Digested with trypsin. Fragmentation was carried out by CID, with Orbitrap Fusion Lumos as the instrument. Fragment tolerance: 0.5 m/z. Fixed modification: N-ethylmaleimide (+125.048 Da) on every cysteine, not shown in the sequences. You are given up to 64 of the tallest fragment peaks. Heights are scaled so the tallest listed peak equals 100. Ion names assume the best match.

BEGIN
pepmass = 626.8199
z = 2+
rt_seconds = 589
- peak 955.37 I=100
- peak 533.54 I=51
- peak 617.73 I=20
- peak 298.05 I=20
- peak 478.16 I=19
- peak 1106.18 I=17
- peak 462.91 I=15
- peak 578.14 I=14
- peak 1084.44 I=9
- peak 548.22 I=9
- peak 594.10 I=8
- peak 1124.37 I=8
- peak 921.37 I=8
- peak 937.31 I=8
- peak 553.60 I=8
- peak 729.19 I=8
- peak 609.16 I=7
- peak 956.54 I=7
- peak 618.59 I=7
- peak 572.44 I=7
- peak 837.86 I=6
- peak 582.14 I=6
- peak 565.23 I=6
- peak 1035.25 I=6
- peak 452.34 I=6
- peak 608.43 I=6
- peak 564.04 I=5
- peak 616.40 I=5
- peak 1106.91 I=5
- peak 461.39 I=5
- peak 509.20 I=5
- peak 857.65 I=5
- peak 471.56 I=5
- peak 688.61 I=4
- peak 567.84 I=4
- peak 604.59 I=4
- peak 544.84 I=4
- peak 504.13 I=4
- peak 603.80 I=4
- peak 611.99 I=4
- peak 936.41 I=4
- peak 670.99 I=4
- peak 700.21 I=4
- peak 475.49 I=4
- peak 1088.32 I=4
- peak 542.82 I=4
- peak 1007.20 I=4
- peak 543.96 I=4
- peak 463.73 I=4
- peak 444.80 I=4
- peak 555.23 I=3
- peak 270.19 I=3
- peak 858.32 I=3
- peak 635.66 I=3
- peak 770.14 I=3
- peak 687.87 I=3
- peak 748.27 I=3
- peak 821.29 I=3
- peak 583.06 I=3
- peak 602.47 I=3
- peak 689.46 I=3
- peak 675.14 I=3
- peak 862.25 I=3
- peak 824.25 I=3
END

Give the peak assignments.
955.37 → y8
533.54 → y9-18^2
617.73 → p-18^2
298.05 → b3
478.16 → y8^2
578.14 → y10^2
1084.44 → y9
937.31 → y8-18
729.19 → y6
956.54 → y8 M+1
582.14 → y5
565.23 → y5-17
936.41 → b8
1088.32 → b10-18
858.32 → y7
583.06 → y5 M+1

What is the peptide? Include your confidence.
{"PAEPEFHQAVK": 0.99}

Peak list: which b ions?
b3 and b8.

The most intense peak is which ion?
The ion at m/z 955.37 is y8, corresponding to the last 8 residues (PEFHQAVK), charge 1+.